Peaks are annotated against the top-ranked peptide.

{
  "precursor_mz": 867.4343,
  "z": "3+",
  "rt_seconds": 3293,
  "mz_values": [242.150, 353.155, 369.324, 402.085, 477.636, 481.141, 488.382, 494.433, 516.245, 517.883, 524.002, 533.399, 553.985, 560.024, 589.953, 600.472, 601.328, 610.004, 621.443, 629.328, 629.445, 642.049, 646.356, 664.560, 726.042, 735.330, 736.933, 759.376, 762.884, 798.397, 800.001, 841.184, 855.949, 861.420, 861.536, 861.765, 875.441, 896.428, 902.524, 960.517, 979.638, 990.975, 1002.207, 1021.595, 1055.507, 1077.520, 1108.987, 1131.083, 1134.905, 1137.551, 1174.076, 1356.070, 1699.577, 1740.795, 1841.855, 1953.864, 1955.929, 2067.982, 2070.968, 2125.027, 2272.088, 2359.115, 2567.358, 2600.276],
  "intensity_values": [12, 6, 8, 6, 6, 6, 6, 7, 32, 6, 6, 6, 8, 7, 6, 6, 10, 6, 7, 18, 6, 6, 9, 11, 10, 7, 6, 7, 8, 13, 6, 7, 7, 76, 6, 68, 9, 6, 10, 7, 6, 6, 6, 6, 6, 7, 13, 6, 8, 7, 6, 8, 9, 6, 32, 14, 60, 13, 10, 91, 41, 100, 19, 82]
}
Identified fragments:
| m/z | ion |
|---|---|
| 762.884 | y13^2 |
| 798.397 | y14^2 +A |
| 1841.855 | y16 +DM |
| 2067.982 | y18 +LL |
| 2272.088 | y20 +FG |
| 2359.115 | y21 +S |
| 242.150 | b2 +QL |
| 646.356 | b6 |
| 2125.027 | b19 |
| 516.245 | b5-NH3 |
| 629.328 | b6-NH3 |
| 861.420 | prec-H2O^3 |
| 861.765 | prec-NH3^3 |
| 2600.276 | prec |
Ranked matches:
#1 QLSFGLLDMAWHGQDPTNITDLK [probable, 90%]
Modifications: none
Formula: C116H178N30O36S
Precursor error: +2.7 ppm
Bonds covered: 8 of 22
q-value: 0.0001

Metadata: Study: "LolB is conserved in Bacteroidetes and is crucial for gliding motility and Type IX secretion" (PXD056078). The biological material was derived from Flavobacterium johnsoniae. Digested with trypsin. Tandem mass spectra were obtained on timsTOF Pro.